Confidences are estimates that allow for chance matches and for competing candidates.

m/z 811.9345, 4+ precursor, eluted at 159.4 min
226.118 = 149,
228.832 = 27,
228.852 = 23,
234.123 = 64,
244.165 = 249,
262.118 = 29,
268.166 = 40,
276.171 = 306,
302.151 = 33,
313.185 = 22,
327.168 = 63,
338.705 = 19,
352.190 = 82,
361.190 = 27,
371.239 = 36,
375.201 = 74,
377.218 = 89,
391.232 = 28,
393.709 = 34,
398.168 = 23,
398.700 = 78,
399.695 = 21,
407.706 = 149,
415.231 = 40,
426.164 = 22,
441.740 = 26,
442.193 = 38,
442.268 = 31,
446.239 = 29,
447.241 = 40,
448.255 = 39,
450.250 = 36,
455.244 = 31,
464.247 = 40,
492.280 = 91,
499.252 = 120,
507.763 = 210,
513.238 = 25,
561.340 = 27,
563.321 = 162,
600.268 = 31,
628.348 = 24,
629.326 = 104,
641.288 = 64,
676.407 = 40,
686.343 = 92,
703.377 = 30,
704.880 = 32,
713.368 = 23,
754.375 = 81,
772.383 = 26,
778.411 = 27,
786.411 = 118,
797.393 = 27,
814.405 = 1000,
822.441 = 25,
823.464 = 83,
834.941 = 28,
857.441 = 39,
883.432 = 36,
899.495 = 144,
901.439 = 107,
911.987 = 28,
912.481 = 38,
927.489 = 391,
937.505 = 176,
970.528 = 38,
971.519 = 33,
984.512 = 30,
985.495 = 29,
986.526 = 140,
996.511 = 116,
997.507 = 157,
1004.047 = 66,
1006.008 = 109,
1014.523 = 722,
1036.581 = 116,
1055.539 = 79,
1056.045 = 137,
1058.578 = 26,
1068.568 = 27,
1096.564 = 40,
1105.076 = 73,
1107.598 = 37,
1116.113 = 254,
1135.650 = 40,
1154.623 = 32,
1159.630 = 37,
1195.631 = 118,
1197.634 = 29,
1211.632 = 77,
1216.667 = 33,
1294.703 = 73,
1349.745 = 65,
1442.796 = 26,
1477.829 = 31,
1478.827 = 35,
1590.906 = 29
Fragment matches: y2+ +KP = 244.165, y3+ +F = 391.232, y4+ +T = 492.280, y5+ +A = 563.321, y6+ +L = 676.407, y6++ = 338.705, y7+ +F = 823.464, y8+ +N = 937.505, y9+ +V = 1036.581, y10+ +V = 1135.650, y12+ +DV = 1349.745, y13+ +K = 1477.829, y14+ +L = 1590.906, y20++ = 1116.113, y21++ +S = 1159.630, b3+ +TIR = 371.239, b5+ +EE = 629.326, b6+ +G = 686.343, b7+ +Q = 814.405, b7++ = 407.706, b8+ +I = 927.489, b8++ = 464.247, b9+ +S = 1014.523, b9++ = 507.763, b18++ = 1006.008, b19++ +V = 1055.539, b20++ +V = 1105.076, b21++ +V = 1154.623, b22++ +N = 1211.632, y19-H2O++ = 1058.578, y20-NH3++ = 1107.598, b7-H2O++ = 398.700, b8-H2O++ = 455.244, b9-H2O+ = 996.511, b9-NH3++ = 499.252, b20-NH3++ = 1096.564, a7+ = 786.411, a8+ = 899.495, a9+ = 986.526, internal PQ = 226.118, internal NF-CO = 234.123, internal NF = 262.118, internal FK = 276.171, internal AQL = 313.185, internal PQT = 327.168, internal VNF = 361.190, internal NFL = 375.201, internal TFK = 377.218, internal PQTD = 442.193, internal KDVV = 442.268, internal NFLA = 446.239, internal ATFK = 448.255, internal PQTDAQ = 641.288, b19++ M+1 = 1056.045, y13+ M+1 = 1478.827
ID: TIREEGQISPQTDAQLKDVVVNFLATFKP
ID confidence: 99%
Molecular formula: C145H234N38O46
Calculated monoisotopic mass: 3243.7139 Da
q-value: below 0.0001
From protein: ATP synthase subunit alpha, mitochondrial (atp-1, Q9XXK1)
Protein positions: 510-538
Organism: Caenorhabditis elegans
Observed mass: 3243.709 Da

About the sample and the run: Organism(s): Caenorhabditis elegans. Sample details: material: whole animals, neuronal proteins labelled by TurboID; genotype: pan-neuronal pkc-1(A160E) gain of function; pan-neuronal TurboID; time: young adult; extract: streptavidin-enriched proteins, total peptides. The peptides result from digestion with trypsin. Fragmentation was carried out by HCD, with Q Exactive HF as the instrument.